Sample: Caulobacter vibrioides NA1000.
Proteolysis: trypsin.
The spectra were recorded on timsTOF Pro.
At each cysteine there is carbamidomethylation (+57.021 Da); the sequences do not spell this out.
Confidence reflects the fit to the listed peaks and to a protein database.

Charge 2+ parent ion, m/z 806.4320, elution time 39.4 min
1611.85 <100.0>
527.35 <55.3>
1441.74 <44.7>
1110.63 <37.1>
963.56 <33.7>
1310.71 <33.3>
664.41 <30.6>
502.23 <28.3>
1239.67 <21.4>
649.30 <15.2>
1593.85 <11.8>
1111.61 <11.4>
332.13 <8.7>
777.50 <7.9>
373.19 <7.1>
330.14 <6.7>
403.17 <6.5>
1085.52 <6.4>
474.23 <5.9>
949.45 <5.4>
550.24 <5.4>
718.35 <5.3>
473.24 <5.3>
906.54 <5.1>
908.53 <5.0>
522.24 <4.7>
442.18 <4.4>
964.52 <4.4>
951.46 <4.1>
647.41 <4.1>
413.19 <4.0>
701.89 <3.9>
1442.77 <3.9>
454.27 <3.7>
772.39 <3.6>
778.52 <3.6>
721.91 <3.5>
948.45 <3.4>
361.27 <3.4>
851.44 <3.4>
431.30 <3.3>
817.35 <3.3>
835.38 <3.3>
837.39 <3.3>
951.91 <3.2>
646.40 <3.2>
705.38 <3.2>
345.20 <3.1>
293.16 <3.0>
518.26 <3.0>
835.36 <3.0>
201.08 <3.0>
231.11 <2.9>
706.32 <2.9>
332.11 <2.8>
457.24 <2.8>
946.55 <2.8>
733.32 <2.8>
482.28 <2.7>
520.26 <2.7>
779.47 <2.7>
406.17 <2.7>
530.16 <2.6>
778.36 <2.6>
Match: AVMAEFGEIHPAVLK
Reliability: firm, 99%
Not ruled out: none found
Formula: C74H118N18O20S
Calculated mass: 1610.8490 Da
Matched intensity: 72%
Bonds covered: 9 of 14
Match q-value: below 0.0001
From protein: Phenylalanine--tRNA ligase beta subunit (pheT, Q9A9E5)
Protein positions: 657-671
Organism: Caulobacter vibrioides
Measured neutral mass: 1610.849 Da
Stretches of unproven order: A1-V2, P11-K15
Assigned peaks:
527.35 → y5
664.41 → y6
777.50 → y7
906.54 → y8
963.56 → y9
482.28 → y9++
1110.63 → y10
1239.67 → y11
1310.71 → y12
1441.74 → y13
373.19 → b4
502.23 → b5
649.30 → b6
706.32 → b7
835.36 → b8
948.45 → b9
1085.52 → b10
946.55 → y9-NH3
817.35 → b8-H2O
1611.85 → prec
332.13 → internal MAE